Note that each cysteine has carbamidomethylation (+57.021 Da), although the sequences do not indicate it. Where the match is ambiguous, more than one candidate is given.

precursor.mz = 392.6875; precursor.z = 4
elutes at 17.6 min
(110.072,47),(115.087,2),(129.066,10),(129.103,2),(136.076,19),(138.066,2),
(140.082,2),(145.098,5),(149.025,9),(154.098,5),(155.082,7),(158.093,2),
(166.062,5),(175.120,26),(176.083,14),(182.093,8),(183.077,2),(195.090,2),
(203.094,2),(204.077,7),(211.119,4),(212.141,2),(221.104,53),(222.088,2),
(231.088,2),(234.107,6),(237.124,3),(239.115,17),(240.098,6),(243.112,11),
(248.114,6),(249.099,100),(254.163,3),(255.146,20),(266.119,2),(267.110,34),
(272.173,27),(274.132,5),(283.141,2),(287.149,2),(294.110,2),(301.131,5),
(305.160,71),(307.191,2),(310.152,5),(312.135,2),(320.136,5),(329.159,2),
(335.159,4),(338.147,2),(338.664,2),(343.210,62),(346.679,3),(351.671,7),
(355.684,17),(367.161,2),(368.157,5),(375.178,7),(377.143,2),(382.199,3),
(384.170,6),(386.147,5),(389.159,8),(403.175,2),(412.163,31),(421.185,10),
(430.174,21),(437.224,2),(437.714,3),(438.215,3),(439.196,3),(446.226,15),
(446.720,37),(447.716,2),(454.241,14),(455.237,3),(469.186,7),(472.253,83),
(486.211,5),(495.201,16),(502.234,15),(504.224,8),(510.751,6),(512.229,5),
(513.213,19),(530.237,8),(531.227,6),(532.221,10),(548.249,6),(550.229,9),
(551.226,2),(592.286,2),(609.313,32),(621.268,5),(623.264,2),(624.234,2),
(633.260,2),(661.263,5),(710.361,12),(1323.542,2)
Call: Q[+0.9840]HYTQQATHEAPR - fairly confident
Modifications: deamidation on Q1
Share of listed intensity explained: 68%
Cleavages seen: 10 of 12
Neutral mass: 1566.721 Da
Assigned peaks:
110.072: immonium H
136.076: immonium Y
158.093: y1-NH3
175.120: y1
239.115: a2
249.099: b2-H2O
254.163: y2-H2O
255.146: y2-NH3
267.110: b2
272.173: y2
301.131: int. HY
305.160: y5 2+
310.152: int. ATH
320.136: int. HEA-H2O
338.147: int. HEA
343.210: y3
346.679: y6-H2O 2+
355.684: y6 2+
368.157: int. THE
382.199: y7-H2O 2+
412.163: b3-H2O
430.174: b3
438.215: int. QATH
439.196: int. ATHE
446.226: y8-H2O 2+
446.720: y8-NH3 2+
454.241: y4-H2O
455.237: y8 2+
472.253: y4
510.751: y9-NH3 2+
513.213: b4-H2O
530.237: int. HYTQ
531.227: b4
592.286: y5-NH3
609.313: y5
710.361: y6

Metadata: Sample: Homo sapiens. Fragmentation used: HCD.